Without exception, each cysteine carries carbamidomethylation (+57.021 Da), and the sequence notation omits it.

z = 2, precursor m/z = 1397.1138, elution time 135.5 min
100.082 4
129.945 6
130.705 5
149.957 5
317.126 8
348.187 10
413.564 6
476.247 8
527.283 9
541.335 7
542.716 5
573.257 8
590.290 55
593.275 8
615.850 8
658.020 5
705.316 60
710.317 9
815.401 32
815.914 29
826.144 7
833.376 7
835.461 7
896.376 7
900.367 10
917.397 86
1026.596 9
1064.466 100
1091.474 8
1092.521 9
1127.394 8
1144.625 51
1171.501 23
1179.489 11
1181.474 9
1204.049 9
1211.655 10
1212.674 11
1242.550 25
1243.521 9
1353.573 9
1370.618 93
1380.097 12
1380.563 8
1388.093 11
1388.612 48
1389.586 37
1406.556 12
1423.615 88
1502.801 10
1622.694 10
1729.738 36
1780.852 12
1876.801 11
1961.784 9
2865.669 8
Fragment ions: 348.187 (y3), 476.247 (y4), 590.290 (y5), 705.316 (y6), 917.397 (y8), 1064.466 (y9), 1179.489 (y10), 1423.615 (y12), 1622.694 (y14), 317.126 (b3), 833.376 (b9), 1171.501 (b12), 1242.550 (b13), 1370.618 (b14), 1729.738 (b17), 1876.801 (b18), 573.257 (y5-NH3), 900.367 (y8-NH3), 1353.573 (b14-NH3), 1388.093 (precursor-H2O++), 1388.612 (precursor-NH3++)
Sequence: MGQAGSTISNSHAQPFDFPDDNQNSK (highly likely, 90%)
Mods: none | Molecular formula: C116H173N35O44S | Monoisotopic mass: 2792.2096 Da | Precursor mass error: +1.2 ppm | Share of listed intensity explained: 64% | Bond coverage: 12 of 25 | Species: Homo sapiens | Observed mass: 2792.213 Da | Order not fixed by the main ion series: M1-Q3, A4-S9, N10-H12, P15-F16, P19-D20, N24-K26

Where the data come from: The sample material stems from Homo sapiens. Experimental condition: material: cell line; strain: A2780CP70. Proteolysis was carried out with trypsin. Precursors were fragmented using HCD.